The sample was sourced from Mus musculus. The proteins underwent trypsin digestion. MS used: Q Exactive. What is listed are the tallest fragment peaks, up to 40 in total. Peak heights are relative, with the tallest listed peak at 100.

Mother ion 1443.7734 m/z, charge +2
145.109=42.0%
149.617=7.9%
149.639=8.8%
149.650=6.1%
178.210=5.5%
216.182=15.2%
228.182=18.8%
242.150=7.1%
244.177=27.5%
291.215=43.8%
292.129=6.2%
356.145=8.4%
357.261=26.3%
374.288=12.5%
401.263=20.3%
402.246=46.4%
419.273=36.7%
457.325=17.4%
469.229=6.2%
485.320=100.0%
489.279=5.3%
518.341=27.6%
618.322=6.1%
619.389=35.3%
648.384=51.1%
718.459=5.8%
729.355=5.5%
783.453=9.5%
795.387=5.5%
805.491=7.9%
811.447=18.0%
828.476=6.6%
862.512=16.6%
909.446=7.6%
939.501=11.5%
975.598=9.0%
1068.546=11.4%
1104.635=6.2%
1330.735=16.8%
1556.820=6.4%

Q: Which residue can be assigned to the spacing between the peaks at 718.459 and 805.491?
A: The match is serine (S): gap 87.032, residue mass 87.032.

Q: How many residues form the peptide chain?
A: 21 amino acid residues.

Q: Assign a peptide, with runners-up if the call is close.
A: [iTRAQ4plex]-VLQYYQESEK[iTRAQ4plex]PEELGSVTVQK[iTRAQ4plex] (0.99)

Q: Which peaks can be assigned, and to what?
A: whole tag at 145.11, a1 at 216.18, int(LQ) at 242.15, b1 at 244.18, y1 at 291.22, int(QY) at 292.13, int(PEE) at 356.15, b2 at 357.26, y2-H2O at 401.26, y2-NH3 at 402.25, y2 at 419.27, a3 at 457.33, int(PEEL) at 469.23, b3 at 485.32, int(SEK[iTRAQ4plex]) at 489.28, y3 at 518.34, int(ESEK[iTRAQ4plex]) at 618.32, y4 at 619.39, b4 at 648.38, y5 at 718.46, a5 at 783.45, y6 at 805.49, b5 at 811.45, y7 at 862.51, b6 at 939.50, y8 at 975.60, b7 at 1068.55, y9 at 1104.64, y11 at 1330.74, b10 at 1556.82